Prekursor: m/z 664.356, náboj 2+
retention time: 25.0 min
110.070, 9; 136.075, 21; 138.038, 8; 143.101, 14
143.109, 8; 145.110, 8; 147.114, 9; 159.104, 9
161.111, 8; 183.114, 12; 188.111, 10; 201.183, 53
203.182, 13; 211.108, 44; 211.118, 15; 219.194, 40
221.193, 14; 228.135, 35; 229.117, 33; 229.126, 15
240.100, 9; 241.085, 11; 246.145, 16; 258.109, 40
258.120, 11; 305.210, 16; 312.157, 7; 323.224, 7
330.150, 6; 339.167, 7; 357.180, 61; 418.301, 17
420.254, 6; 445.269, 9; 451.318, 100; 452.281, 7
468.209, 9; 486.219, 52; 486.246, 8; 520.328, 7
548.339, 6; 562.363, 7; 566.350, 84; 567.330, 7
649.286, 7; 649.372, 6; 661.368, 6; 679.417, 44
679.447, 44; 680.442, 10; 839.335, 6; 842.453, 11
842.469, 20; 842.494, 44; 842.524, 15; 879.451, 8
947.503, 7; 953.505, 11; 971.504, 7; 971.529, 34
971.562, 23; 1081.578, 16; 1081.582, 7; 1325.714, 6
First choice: [+42.0106]-SVQEYLDK[+304.2054]
ID confidence: 99%
Mods: acetylation on the N-terminus and an iTRAQ 8-plex tag on K8; Chemical formula: C52[13C]7H94N13[15N]O20; Monoisotopic mass: 1326.6974 Da; Cleavages seen: 6 of 7; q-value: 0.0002; Residues the ladder does not order: S1-V2
Peak identities: 451.318 [y1]; 566.350 [y2]; 679.417 [y3]; 842.494 [y4]; 971.529 [y5]; 229.117 [b2]; 357.180 [b3]; 486.219 [b4]; 649.286 [b5]; 548.339 [y2-H2O]; 1081.582 [y6-H2O]; 211.108 [b2-H2O]; 339.167 [b3-H2O]; 468.209 [b4-H2O]; 228.135 [internal VQ]; 240.100 [internal QE-H2O]; 258.109 [internal QE]; 136.075 [immonium Y]; 305.210 [cleaved tag]

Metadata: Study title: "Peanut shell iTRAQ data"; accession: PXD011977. The material is from Arachis hypogaea. Conditions of this sample: run type: fraction series; material: shell; extract: high-pH reversed-phase peptide fraction; itraq channels: mixed treatment conditions. Protease: trypsin. The instrument was TripleTOF 5600.